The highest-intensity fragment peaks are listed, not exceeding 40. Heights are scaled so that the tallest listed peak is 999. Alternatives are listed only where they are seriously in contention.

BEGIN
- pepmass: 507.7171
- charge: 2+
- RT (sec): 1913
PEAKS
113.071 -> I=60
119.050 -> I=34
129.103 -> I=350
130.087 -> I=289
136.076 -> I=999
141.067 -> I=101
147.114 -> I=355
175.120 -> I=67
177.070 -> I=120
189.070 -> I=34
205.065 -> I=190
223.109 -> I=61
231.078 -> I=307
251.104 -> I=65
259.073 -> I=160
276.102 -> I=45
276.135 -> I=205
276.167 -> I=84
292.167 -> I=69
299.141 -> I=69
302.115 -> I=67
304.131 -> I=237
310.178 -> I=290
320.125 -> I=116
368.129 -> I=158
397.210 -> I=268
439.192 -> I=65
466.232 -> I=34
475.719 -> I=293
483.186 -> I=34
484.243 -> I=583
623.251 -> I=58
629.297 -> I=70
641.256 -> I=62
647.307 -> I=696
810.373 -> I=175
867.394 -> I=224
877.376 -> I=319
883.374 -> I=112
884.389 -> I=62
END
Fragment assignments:
- y1+, 147.114
- y2+, 310.178
- y3+, 397.210
- y4+, 484.243
- y5+, 647.307
- y6+, 810.373
- y7+, 867.394
- b2+, 205.065
- b3+, 368.129
- y1-H2O+, 129.103
- y1-NH3+, 130.087
- y2-H2O+, 292.167
- y4-H2O+, 466.232
- y5-H2O+, 629.297
- b2-CH4SO+, 141.067
- b3-CH4SO+, 304.131
- b6-CH4SO+, 641.256
- a2+, 177.070
- precursor-CH4SO++, 475.719
- int YS-CO, 223.109
- int YS, 251.104
- imm. Y, 136.076
Sequences that fit: {"M(+15.99)GYYSSYK": "very high"}
Mods: oxidation on M1 | Chemical formula: C46H63N9O15S | Precursor error: +3.2 ppm | Protein: Alpha-1,3-mannosyl-glycoprotein 4-beta-N-acetylglucosaminyltransferase C (MGAT4C, Q9UBM8) | Protein's organism: Homo sapiens | Order not fixed by the main ion series: none

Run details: Origin (species): Homo sapiens. Fragmented using HCD.